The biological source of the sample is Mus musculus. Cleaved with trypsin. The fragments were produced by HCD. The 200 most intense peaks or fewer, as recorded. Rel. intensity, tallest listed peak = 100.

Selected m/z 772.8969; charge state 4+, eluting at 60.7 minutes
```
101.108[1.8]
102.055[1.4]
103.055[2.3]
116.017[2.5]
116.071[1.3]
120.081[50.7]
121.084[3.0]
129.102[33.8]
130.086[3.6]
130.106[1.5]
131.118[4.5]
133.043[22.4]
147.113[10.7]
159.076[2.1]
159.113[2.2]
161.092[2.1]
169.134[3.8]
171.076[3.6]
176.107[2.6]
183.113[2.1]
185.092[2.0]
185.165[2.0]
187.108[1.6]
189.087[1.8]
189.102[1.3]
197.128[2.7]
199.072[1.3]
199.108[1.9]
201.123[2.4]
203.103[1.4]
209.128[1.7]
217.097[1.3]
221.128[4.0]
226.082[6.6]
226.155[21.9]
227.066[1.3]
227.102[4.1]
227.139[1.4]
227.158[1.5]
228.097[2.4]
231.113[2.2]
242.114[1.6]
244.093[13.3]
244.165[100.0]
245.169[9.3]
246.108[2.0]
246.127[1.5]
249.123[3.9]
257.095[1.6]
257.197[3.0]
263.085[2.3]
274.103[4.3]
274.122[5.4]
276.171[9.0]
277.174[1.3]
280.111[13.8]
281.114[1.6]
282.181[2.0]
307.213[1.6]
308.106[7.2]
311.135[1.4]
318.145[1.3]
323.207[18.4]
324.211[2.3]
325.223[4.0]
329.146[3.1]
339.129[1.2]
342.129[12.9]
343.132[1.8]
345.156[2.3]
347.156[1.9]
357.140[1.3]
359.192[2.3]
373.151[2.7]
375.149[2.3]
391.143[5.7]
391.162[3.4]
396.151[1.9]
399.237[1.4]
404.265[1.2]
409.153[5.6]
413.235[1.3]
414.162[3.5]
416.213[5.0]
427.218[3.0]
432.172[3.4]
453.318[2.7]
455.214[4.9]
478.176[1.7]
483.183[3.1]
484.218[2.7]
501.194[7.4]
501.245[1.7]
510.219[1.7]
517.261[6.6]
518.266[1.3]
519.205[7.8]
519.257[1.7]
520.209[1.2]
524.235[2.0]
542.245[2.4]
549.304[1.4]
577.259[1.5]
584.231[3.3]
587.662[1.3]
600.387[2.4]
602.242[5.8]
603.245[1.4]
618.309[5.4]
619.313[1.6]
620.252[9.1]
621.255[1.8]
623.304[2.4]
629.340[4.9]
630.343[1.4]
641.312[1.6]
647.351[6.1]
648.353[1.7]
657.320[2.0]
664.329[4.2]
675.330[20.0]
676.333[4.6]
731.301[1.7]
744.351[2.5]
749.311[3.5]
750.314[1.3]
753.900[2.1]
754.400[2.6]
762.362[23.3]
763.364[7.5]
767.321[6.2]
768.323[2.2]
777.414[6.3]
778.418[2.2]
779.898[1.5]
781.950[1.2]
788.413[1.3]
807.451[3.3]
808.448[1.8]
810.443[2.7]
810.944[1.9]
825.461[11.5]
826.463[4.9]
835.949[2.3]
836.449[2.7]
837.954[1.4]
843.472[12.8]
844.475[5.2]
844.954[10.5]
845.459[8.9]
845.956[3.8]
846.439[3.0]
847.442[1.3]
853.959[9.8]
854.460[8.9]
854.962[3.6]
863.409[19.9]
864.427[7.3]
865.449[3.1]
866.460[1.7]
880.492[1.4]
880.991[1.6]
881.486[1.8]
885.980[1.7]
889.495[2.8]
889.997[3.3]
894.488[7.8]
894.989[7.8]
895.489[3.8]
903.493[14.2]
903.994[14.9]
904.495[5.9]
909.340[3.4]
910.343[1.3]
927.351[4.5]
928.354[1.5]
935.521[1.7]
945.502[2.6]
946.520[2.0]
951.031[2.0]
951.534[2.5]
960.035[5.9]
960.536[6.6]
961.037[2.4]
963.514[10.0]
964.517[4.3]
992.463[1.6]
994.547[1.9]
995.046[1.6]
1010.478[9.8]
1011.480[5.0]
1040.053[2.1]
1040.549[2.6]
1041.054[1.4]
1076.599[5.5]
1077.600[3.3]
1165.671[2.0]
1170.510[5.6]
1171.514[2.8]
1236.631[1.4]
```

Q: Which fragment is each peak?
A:
  101.11 imm. K
  102.06 a_1+
  120.08 imm. F
  121.08 imm. F iso1
  129.10 y_1-H2O+
  130.09 y_1-NH3+
  130.11 y_1-H2O+ iso1
  133.04 imm. C(cam)
  147.11 y_1+
  159.08 internal-GT
  159.11 internal-SV-CO
  161.09 internal-TS-CO
  169.13 internal-PV-CO
  171.08 internal-TS-H2O
  183.11 internal-LS-H2O
  185.09 internal-TT-H2O
  187.11 internal-SV
  189.09 internal-TS
  197.13 internal-PV
  199.11 internal-PE-CO
  201.12 internal-LS
  203.10 internal-TT
  221.13 internal-FT-CO
  226.08 b_2-H2O+
  226.16 y_2-H2O+
  227.07 b_2-NH3+
  227.10 internal-PE
  227.14 y_2-NH3+
  228.10 internal-TSG-H2O
  231.11 internal-FT-H2O
  244.09 b_2+
  244.17 y_2+
  245.17 y_2+ iso1
  246.11 internal-TSG
  246.13 internal-IC[Carbamidomethyl]-CO
  249.12 internal-FT
  257.20 internal-KK
  274.10 internal-TGD
  274.12 internal-IC[Carbamidomethyl]
  276.17 internal-FK
  277.17 internal-FK iso1
  280.11 internal-C[Carbamidomethyl]F-CO
  281.11 internal-C[Carbamidomethyl]F-CO iso1
  308.11 internal-C[Carbamidomethyl]F
  323.21 internal-PPK
  324.21 internal-PPK iso1
  325.22 internal-KPV
  342.13 internal-PED
  343.13 internal-PED iso1
  347.16 internal-TSGT
  359.19 y_3+
  373.15 b_3-H2O+
  375.15 internal-TTGD
  391.14 internal-C[Carbamidomethyl]FT-H2O
  391.16 b_3+
  404.27 internal-FKK
  409.15 internal-C[Carbamidomethyl]FT
  413.24 b_7-H2O++
  416.21 y_4+
  453.32 internal-KKPV
  455.21 internal-PEDL
  501.25 b_4-H2O+
  517.26 y_5+
  518.27 y_5+ iso1
  519.26 b_4+
  542.25 internal-PEDLS
  549.30 internal-PPKPE
  618.31 y_6+
  619.31 y_6+ iso1
  629.34 b_5-H2O+
  630.34 b_5-H2O+ iso1
  641.31 internal-PEDLSV
  647.35 b_5+
  648.35 b_5+ iso1
  657.32 y_7-H2O+
  664.33 internal-PPKPED
  675.33 y_7+
  676.33 y_7+ iso1
  744.35 y_8-H2O+
  753.90 b_13++
  754.40 b_13++ iso1
  762.36 y_8+
  763.36 y_8+ iso1
  810.44 b_14++
  810.94 b_14++ iso1
  825.46 b_7-H2O+
  826.46 b_7-H2O+ iso1
  843.47 b_7+
  844.48 b_7+ iso1
  844.95 b_15-H2O++
  845.46 b_15-H2O++ iso1
  845.96 b_15-H2O++ iso2
  853.96 b_15++
  854.46 b_15++ iso1
  854.96 b_15++ iso2
  863.41 y_9+
  894.49 b_16-H2O++
  894.99 b_16-H2O++ iso1
  895.49 b_16-H2O++ iso2
  903.49 b_16++
  903.99 b_16++ iso1
  904.50 b_16++ iso2
  951.03 b_17-H2O++
  951.53 b_17-H2O++ iso1
  960.04 b_17++
  960.54 b_17++ iso1
  961.04 b_17++ iso2
  992.46 y_10-H2O+
  1010.48 y_10+
  1011.48 y_10+ iso1
  1040.05 b_18++
  1040.55 b_18++ iso1
  1041.05 b_18++ iso2
  1165.67 b_10+
  1170.51 y_11+
  1171.51 y_11+ iso1

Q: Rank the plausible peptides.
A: ENFKKPVPPKPEDLSVIC[Carbamidomethyl]FTSGTTGDPK
Confidence in the match: high, 99%

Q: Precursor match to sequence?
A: Expected m/z 772.8969; deviation -0.1 ppm.

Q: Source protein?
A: Long-chain-fatty-acid--CoA ligase 5 (Acsl5, Q8JZR0), residues 242 to 269.

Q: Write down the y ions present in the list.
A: y1, y2, y3, y4, y5, y6, y7, y8, y9, y10 and y11.

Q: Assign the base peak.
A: m/z 244.165 is due to y_2+, that is, the last 2 residues (PK), charge 1+.